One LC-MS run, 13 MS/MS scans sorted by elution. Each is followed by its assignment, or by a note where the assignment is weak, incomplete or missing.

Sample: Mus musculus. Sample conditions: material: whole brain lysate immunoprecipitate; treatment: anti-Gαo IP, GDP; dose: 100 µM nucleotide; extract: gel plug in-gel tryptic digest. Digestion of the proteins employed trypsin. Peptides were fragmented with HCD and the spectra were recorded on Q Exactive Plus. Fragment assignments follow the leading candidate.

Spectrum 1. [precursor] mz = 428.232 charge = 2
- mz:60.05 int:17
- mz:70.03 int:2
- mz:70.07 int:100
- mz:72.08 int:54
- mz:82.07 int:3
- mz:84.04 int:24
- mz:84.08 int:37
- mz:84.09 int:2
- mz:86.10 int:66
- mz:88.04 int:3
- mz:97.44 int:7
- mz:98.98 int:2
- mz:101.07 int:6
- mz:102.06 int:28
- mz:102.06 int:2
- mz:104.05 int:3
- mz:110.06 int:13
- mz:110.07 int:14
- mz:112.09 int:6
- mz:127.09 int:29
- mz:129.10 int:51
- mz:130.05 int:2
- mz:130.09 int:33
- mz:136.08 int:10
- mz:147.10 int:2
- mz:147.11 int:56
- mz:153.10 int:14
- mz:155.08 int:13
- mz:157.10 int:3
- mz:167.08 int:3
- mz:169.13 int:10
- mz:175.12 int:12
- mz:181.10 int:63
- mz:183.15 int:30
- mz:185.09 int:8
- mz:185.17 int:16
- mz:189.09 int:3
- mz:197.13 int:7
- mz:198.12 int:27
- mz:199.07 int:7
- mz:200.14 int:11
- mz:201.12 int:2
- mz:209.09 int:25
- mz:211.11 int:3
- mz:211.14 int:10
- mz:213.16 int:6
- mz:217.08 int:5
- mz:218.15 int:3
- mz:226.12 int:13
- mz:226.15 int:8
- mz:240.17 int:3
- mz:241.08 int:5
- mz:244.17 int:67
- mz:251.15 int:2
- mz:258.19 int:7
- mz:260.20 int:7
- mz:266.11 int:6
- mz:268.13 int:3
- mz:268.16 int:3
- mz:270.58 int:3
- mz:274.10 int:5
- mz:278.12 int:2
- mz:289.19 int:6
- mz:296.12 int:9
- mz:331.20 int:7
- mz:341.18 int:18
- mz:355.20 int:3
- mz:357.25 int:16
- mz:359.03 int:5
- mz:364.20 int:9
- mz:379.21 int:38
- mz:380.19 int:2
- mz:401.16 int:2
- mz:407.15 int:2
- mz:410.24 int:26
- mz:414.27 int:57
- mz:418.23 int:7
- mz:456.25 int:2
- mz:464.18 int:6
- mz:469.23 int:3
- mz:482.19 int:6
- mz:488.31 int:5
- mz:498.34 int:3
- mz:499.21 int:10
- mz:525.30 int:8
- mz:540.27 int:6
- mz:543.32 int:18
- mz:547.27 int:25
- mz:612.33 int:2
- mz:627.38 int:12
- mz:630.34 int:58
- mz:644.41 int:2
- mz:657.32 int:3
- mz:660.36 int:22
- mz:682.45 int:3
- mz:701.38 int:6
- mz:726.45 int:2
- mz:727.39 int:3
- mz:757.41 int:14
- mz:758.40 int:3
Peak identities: 147.11 is y1 +K; 244.17 is y2 +P; 357.25 is y3 +L; 414.27 is y4 +G; 543.32 is y5 +E; 630.34 is y6 +S; 727.39 is y7 +P; 364.20 is y7²⁺; 226.12 is b2 +QP; 499.21 is b5 +SEG; 129.10 is y1-H2O; 130.09 is y1-NH3; 226.15 is y2-H2O; 525.30 is y5-H2O; 612.33 is y6-H2O; 355.20 is y7-H2O²⁺; 209.09 is b2-NH3; 296.12 is b3-NH3; 482.19 is b5-NH3; 101.07 is a1; 198.12 is a2; 157.10 is internal-PS-CO; 167.08 is internal-PS-H2O; 183.15 is internal-LP-CO; 185.09 is internal-PS; 189.09 is internal-SE-CO; 199.07 is internal-SE-H2O; 211.14 is internal-LP; 217.08 is internal-SE; 268.16 is internal-GLP; 274.10 is internal-SEG; 60.05 is imm(S); 70.07 is imm(P); 84.04 is imm(E-H2O); 84.08 is imm(K-NH3); 86.10 is imm(L/I); 102.06 is imm(E)
Likeliest peptide: QPSEGLPK
Conf.: favoured, 75%
Neutral mass: 854.449 Da

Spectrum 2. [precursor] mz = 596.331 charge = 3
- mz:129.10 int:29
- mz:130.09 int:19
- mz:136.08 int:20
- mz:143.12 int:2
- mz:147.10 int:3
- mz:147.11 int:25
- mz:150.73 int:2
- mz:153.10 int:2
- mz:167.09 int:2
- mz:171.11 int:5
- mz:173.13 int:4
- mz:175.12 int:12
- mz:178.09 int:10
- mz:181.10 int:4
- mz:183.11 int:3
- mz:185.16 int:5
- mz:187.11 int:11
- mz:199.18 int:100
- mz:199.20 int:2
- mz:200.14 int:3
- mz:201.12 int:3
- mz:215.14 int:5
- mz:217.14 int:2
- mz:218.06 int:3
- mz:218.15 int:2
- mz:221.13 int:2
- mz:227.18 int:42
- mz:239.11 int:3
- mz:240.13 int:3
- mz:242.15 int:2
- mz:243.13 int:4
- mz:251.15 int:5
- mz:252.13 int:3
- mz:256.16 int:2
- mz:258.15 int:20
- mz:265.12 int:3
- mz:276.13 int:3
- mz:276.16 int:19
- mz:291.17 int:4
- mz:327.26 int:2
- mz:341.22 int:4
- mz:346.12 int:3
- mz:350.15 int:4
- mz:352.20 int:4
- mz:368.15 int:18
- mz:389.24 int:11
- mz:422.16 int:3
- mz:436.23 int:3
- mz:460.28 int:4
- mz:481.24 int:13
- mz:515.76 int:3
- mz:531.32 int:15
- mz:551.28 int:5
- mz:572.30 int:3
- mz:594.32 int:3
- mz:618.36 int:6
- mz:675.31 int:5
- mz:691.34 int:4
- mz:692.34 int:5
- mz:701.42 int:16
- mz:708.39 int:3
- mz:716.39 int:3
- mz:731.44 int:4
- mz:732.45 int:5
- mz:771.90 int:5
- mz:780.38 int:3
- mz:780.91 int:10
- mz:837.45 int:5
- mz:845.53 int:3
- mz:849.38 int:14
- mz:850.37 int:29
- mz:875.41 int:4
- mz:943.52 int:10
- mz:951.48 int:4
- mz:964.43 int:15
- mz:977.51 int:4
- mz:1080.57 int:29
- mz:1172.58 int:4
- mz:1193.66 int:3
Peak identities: 147.11 is y1 +K; 276.16 is y2 +E; 389.24 is y3 +I; 460.28 is y4 +A; 531.32 is y5 +A; 701.42 is y7 +GL; 943.52 is y9 +NQ; 1080.57 is y10 +H; 1193.66 is y11 +I; 716.39 is y13²⁺ +TH; 780.91 is y14²⁺ +E; 837.45 is y15²⁺ +L; 227.18 is b2 +LL; 594.32 is b5 +ETH; 572.30 is b10²⁺; 129.10 is y1-H2O; 130.09 is y1-NH3; 258.15 is y2-H2O; 771.90 is y14-H2O²⁺; 199.18 is a2; 143.12 is internal-GL-CO; 171.11 is internal-GL; 215.14 is internal-LE-CO; 239.11 is internal-TH; 242.15 is internal-GLA; 243.13 is internal-LE; 251.15 is internal-HI; 256.16 is internal-LAA; 350.15 is internal-ETH-H2O; 352.20 is internal-THI; 368.15 is internal-ETH; 481.24 is internal-LETH
Likeliest peptide: LLETHIHNQGLAAIEK
Conf.: secure, 99%
Explained intensity: 64% | Organism: Mus musculus | Neutral mass: 1785.971 Da

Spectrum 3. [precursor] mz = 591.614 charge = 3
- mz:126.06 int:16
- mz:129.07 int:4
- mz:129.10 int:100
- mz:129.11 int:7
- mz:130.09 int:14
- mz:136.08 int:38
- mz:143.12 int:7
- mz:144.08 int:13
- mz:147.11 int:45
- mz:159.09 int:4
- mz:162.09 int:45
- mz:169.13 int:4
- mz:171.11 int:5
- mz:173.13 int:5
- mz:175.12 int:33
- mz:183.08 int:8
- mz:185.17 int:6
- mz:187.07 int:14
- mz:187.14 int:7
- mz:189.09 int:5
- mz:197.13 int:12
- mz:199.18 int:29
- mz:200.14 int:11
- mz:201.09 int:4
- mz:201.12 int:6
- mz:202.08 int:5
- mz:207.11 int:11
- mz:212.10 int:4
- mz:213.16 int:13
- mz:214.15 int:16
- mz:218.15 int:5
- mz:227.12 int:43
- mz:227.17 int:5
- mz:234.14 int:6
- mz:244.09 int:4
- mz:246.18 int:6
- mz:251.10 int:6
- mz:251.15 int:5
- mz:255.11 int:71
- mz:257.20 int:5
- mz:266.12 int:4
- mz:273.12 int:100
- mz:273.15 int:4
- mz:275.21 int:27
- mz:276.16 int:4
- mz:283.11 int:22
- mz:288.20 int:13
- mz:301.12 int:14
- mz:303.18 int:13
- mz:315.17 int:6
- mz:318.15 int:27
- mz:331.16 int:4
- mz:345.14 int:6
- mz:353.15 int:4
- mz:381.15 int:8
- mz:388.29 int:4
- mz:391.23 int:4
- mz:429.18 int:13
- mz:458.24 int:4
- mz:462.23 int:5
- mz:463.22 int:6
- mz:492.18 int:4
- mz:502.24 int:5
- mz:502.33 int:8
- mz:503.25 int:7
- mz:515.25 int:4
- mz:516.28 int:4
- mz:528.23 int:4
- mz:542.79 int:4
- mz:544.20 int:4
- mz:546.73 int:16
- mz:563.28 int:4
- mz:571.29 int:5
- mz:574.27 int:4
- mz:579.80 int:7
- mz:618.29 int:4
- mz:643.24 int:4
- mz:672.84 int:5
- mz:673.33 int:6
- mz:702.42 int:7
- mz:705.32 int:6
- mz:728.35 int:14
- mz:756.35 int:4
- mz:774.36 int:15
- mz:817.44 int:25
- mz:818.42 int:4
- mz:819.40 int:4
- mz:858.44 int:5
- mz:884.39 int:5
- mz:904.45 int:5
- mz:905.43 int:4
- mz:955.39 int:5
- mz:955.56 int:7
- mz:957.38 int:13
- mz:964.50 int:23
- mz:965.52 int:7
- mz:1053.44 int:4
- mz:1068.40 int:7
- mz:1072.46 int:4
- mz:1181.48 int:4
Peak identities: none
Likeliest peptide: unknown
Neutral mass: 1771.820 Da

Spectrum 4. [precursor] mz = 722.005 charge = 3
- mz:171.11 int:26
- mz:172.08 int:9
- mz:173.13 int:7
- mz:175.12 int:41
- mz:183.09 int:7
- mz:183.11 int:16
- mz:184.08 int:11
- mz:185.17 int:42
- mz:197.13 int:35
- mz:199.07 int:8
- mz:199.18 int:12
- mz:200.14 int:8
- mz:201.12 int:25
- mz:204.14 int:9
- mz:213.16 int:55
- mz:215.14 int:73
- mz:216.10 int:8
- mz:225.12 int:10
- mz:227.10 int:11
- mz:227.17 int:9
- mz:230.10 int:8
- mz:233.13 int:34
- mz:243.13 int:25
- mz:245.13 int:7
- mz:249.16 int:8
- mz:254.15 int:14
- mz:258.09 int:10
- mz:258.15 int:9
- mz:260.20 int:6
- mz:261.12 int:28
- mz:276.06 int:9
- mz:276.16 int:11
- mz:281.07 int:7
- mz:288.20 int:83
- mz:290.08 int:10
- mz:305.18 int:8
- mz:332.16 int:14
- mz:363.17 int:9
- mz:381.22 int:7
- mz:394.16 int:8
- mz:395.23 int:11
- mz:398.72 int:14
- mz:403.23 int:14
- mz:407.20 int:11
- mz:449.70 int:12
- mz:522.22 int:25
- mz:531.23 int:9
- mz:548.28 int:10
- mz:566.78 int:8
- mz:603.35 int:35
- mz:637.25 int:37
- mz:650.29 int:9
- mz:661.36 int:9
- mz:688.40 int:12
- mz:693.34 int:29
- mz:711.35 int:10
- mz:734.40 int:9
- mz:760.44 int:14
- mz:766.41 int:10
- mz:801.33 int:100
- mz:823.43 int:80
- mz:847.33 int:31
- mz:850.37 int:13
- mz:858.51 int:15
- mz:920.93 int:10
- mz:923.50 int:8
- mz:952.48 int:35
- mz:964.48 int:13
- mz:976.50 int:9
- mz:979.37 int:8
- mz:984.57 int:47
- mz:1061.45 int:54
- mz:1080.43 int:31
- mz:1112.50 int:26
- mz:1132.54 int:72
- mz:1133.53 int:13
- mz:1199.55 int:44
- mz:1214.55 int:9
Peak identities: none
Likeliest peptide: no peptide assigned
Neutral mass: 2162.993 Da

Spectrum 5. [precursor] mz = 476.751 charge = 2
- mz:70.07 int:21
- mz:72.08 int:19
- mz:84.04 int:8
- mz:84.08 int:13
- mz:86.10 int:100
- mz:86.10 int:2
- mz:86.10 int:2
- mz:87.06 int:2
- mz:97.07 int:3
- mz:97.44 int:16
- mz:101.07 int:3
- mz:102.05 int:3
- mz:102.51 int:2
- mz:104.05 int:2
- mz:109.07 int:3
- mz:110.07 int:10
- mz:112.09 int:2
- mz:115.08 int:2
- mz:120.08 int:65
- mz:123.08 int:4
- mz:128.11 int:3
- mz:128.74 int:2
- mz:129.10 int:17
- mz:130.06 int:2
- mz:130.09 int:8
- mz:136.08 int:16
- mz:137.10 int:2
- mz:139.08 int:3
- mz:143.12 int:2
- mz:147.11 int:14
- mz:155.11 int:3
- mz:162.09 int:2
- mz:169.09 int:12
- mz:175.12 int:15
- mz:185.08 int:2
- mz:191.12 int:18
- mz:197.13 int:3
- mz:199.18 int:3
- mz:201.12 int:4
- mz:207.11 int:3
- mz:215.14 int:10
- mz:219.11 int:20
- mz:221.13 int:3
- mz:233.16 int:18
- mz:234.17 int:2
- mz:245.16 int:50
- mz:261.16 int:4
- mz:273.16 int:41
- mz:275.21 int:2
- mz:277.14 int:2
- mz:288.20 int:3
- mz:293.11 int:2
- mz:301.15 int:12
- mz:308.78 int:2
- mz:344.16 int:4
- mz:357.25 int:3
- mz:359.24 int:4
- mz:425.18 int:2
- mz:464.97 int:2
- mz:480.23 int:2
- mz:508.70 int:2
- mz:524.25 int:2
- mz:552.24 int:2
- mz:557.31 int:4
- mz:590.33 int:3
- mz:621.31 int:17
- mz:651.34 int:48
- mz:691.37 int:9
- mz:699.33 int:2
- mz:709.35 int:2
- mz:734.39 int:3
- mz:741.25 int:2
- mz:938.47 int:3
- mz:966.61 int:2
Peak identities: 147.11 is y1 +K; 425.18 is y3 +M(+15.99)M; 524.25 is y4 +V; 621.31 is y5 +P; 734.39 is y6 +L; 219.11 is b2 +AF; 129.10 is y1-H2O; 130.09 is y1-NH3; 557.31 is y5-CH4SO; 191.12 is a2; 197.13 is internal-PV; 233.16 is internal-FL-CO; 261.16 is internal-FL; 344.16 is internal-PVM(+15.99); 70.07 is imm(P); 72.08 is imm(V); 84.08 is imm(K-NH3); 86.10 is imm(L/I); 104.05 is imm(M); 120.08 is imm(F); 234.17 is internal-FL-CO 13C
Likeliest peptide: AFLPVM(+15.99)MK
Conf.: uncertain, 50%
Also possible: AFLPVMM(+15.99)K - uncertain, 40%
Organism: Mus musculus | Neutral mass: 951.487 Da

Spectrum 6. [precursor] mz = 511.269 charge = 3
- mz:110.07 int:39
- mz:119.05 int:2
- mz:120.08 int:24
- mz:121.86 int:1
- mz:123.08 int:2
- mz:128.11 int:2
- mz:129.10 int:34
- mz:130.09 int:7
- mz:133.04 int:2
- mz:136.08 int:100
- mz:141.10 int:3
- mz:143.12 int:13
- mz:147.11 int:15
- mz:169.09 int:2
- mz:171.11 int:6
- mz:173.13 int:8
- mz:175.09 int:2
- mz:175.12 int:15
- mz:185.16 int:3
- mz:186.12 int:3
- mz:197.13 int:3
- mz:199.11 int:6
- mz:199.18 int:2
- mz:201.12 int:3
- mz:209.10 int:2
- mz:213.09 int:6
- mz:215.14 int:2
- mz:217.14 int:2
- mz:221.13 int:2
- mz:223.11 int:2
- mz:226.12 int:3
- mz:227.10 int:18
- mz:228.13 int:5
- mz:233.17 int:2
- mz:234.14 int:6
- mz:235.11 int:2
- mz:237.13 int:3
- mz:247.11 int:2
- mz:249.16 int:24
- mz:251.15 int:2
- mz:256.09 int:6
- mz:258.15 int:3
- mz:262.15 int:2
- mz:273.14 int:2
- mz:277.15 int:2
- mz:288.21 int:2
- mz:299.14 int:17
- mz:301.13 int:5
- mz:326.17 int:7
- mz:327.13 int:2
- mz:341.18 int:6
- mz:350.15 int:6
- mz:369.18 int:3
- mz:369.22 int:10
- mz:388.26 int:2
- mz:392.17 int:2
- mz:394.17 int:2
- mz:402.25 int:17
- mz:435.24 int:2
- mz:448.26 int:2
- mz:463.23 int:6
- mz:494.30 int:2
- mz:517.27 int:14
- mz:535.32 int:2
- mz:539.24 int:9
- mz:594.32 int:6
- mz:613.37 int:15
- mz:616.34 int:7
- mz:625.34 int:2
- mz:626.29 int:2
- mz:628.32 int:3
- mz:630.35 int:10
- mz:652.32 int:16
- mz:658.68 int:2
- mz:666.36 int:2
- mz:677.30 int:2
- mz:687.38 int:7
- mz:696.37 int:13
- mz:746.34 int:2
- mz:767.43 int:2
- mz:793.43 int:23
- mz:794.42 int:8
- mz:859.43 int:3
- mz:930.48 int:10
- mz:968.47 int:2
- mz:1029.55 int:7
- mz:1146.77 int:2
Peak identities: 175.12 is y1 +R; 288.21 is y2 +I; 402.25 is y3 +N; 517.27 is y4 +D; 630.35 is y5 +L; 793.43 is y6 +Y; 930.48 is y7 +H; 1029.55 is y8 +V; 628.32 is y10²⁺ +PE; 277.15 is b2 +LY; 249.16 is a2; 199.11 is internal-PE-CO; 227.10 is internal-PE; 228.13 is internal-NI; 237.13 is internal-VH; 326.17 is internal-PEV; 463.23 is internal-PEVH; 110.07 is imm(H); 136.08 is imm(Y)
Likeliest peptide: LYPEVHYLDNIR
Conf.: secure, 99%
Explained intensity: 47% | Organism: Mus musculus | Neutral mass: 1530.785 Da

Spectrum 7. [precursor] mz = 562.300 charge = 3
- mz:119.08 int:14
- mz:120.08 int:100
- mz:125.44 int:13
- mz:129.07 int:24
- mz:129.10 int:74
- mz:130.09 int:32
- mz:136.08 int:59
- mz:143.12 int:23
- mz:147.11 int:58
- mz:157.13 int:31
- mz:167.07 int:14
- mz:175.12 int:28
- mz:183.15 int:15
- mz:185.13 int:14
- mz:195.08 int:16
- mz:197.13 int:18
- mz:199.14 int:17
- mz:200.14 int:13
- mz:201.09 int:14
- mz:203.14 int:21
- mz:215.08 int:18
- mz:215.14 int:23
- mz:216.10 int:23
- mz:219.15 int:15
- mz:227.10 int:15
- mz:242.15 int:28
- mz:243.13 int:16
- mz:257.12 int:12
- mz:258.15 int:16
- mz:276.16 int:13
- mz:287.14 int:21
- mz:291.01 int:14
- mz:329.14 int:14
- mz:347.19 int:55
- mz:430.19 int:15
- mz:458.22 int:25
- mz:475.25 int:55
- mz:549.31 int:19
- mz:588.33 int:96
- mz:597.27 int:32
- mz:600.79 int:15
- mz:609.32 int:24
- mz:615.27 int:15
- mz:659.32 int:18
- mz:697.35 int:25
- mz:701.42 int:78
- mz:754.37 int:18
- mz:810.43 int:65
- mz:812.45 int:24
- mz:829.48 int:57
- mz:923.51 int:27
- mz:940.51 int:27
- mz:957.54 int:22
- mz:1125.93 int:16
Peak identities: 147.11 is y1 +K; 276.16 is y2 +E; 347.19 is y3 +A; 475.25 is y4 +Q; 588.33 is y5 +L; 701.42 is y6 +L; 829.48 is y7 +Q; 957.54 is y8 +Q; 201.09 is b2 +(+42.01)-AS; 329.14 is b3 +Q; 430.19 is b4 +T; 615.27 is b6 +QG; 129.10 is y1-H2O; 130.09 is y1-NH3; 258.15 is y2-H2O; 458.22 is y4-NH3; 812.45 is y7-NH3; 940.51 is y8-NH3; 597.27 is b6-H2O; 216.10 is internal-SQ; 242.15 is internal-IQ; 257.12 is internal-QQ; 287.14 is internal-TQG
Likeliest peptide: (+42.01)-ASQTQGIQQLLQAEK
Conf.: secure, 99%
Explained intensity: 52% | Organism: Mus musculus | Neutral mass: 1683.878 Da

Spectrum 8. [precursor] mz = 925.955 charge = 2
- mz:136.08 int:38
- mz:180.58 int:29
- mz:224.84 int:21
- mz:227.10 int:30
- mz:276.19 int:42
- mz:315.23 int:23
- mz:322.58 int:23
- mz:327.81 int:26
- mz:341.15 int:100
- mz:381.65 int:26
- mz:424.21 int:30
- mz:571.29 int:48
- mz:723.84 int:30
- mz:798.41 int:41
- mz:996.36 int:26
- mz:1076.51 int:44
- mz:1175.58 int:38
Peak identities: 424.21 is y3 +YNK; 571.29 is y4 +F; 798.41 is y7 +GAV; 1076.51 is y9 +YD; 1175.58 is y10 +V; 136.08 is imm(Y)
Likeliest peptide: VDGTGFVVYDGAVFYNK
Conf.: probable, 90%
Explained intensity: 39% | Organism: Mus musculus | Neutral mass: 1849.895 Da

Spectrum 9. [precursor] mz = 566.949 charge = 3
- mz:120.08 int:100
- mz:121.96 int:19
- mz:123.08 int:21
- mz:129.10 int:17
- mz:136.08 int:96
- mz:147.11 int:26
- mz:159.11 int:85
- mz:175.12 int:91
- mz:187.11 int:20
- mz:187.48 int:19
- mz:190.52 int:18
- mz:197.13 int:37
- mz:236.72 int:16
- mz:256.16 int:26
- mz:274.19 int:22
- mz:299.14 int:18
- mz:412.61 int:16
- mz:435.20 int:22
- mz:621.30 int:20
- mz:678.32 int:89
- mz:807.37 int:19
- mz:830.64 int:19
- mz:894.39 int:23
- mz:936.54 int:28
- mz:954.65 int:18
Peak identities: 175.12 is y1 +R; 435.20 is y3 +ME; 621.30 is y5 +SV; 678.32 is y6 +G; 807.37 is y7 +E; 894.39 is y8 +S; 187.11 is b2 +SV; 159.11 is a2; 256.16 is internal-LAA; 136.08 is imm(Y)
Likeliest peptide: SVLAALYSSEGSVMER
Conf.: probable, 90%
Explained intensity: 55% | Neutral mass: 1697.825 Da

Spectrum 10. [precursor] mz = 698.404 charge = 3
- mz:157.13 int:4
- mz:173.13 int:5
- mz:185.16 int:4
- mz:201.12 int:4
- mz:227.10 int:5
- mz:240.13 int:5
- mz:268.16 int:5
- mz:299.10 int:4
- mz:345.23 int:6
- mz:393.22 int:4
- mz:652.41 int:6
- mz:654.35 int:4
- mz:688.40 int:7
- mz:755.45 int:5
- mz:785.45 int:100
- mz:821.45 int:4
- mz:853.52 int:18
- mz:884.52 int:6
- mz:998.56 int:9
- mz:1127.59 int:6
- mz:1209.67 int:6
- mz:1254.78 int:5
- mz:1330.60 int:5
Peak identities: 345.23 is y3 +GLR; 688.40 is y6 +TIE; 785.45 is y7 +P; 393.22 is y7²⁺; 884.52 is y8 +V; 998.56 is y9 +N; 1127.59 is y10 +E; 201.12 is b2 +SL; 853.52 is b9; 1209.67 is b12 +IEN; 173.13 is a2
Likeliest peptide: SLKPGALSVIENVPTIEGLR
Conf.: probable, 90%
Explained intensity: 76% | Organism: Mus musculus | Neutral mass: 2092.190 Da

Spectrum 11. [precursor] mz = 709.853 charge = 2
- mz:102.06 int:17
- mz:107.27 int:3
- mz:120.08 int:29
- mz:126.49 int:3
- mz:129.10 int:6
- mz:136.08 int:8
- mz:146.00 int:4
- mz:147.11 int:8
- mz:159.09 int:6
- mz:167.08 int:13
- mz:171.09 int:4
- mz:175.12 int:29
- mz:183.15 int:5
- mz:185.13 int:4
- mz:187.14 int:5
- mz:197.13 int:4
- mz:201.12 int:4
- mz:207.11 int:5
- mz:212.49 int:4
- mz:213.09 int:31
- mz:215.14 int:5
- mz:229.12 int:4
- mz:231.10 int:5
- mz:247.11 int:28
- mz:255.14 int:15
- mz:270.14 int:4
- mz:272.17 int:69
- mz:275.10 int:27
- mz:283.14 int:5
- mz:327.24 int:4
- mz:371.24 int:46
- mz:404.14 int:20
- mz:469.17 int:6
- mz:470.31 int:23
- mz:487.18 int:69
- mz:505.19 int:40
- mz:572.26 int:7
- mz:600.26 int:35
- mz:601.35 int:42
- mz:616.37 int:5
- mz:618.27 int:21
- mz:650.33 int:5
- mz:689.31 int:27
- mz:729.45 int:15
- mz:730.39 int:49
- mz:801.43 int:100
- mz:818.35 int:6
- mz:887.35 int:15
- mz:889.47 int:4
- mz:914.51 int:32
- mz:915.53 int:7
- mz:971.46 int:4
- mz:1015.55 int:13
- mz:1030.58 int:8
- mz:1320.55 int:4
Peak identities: 175.12 is y1 +R; 272.17 is y2 +P; 371.24 is y3 +V; 470.31 is y4 +V; 601.35 is y5 +M; 730.39 is y6 +E; 801.43 is y7 +A; 914.51 is y8 +L; 275.10 is b2 +(-17.03)-QY; 404.14 is b3 +E; 505.19 is b4 +T; 618.27 is b5 +L; 689.31 is b6 +A; 818.35 is b7 +E; 255.14 is y2-NH3; 487.18 is b4-H2O; 600.26 is b5-H2O; 247.11 is a2; 185.13 is internal-LA; 187.14 is internal-TL-CO; 197.13 is internal-VP; 213.09 is internal-ET-H2O; 215.14 is internal-TL; 231.10 is internal-ET; 102.06 is imm(E); 136.08 is imm(Y)
Likeliest peptide: (-17.03)-QYETLAEMVVPR
Conf.: secure, 99%
Explained intensity: 79% | Organism: Mus musculus | Neutral mass: 1417.691 Da

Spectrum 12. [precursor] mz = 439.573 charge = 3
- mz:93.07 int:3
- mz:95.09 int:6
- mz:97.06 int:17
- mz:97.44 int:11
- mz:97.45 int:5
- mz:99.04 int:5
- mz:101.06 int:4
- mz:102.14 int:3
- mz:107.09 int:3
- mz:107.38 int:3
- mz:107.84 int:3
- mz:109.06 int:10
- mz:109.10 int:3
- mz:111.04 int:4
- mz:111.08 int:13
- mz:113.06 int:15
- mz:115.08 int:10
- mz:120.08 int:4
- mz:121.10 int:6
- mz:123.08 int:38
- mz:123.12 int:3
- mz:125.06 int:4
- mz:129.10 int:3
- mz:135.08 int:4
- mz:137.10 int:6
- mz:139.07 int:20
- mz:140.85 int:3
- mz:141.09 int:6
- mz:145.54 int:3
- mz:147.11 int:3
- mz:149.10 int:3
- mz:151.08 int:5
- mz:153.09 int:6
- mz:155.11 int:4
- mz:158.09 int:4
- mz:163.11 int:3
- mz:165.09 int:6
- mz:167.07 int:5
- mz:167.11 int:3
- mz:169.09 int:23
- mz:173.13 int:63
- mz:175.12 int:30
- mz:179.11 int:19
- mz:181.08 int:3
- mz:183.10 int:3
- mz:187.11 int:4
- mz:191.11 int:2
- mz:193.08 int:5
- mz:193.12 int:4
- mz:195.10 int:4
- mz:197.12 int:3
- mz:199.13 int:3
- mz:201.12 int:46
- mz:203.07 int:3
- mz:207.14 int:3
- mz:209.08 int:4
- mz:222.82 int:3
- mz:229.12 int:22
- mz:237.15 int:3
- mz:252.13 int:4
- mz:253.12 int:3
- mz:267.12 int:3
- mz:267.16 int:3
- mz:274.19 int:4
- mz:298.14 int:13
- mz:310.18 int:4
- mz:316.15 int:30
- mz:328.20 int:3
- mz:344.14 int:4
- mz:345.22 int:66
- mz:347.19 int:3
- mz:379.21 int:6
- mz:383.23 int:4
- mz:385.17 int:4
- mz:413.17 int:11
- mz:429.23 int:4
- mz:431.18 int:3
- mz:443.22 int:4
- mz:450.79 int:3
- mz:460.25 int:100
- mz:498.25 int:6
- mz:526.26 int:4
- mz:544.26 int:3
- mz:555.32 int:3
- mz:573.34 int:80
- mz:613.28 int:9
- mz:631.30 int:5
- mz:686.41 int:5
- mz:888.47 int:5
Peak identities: 175.12 is y1 +R; 274.19 is y2 +V; 345.22 is y3 +A; 460.25 is y4 +D; 573.34 is y5 +I; 686.41 is y6 +I; 888.47 is y8 +DS; 201.12 is b2 +SL; 316.15 is b3 +D; 429.23 is b4 +L; 544.26 is b5 +D; 631.30 is b6 +S; 158.09 is y1-NH3; 328.20 is y3-NH3; 443.22 is y4-NH3; 555.32 is y5-H2O; 298.14 is b3-H2O; 526.26 is b5-H2O; 613.28 is b6-H2O; 173.13 is a2; 203.07 is internal-DS; 229.12 is internal-LD; 344.14 is internal-DLD
Likeliest peptide: SLDLDSIIDAVR
Conf.: secure, 99%
Explained intensity: 56% | Organism: Mus musculus | Neutral mass: 1315.697 Da

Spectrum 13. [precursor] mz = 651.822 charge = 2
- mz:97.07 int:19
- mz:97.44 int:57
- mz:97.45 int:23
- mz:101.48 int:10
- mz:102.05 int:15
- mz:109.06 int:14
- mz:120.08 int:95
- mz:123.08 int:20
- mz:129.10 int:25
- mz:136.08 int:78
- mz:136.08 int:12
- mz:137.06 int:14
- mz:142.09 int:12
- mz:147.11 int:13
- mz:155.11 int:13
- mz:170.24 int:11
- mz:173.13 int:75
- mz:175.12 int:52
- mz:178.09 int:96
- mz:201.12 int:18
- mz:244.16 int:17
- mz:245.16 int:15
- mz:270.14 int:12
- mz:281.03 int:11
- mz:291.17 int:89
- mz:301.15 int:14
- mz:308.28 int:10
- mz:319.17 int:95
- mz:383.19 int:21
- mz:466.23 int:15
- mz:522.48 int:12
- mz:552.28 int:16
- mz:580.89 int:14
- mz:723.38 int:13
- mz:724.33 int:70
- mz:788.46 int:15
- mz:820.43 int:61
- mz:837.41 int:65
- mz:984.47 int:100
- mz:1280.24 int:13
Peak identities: 147.11 is y1 +K; 319.17 is y3 +DG; 466.23 is y4 +F; 724.33 is b6; 837.41 is b7 +L; 984.47 is b8 +F; 129.10 is y1-H2O; 301.15 is y3-H2O; 102.05 is imm(E); 120.08 is imm(F); 136.08 is imm(Y)
Likeliest peptide: GKYVM(+15.99)ELFDGK
Conf.: favoured, 65%
Neutral mass: 1301.629 Da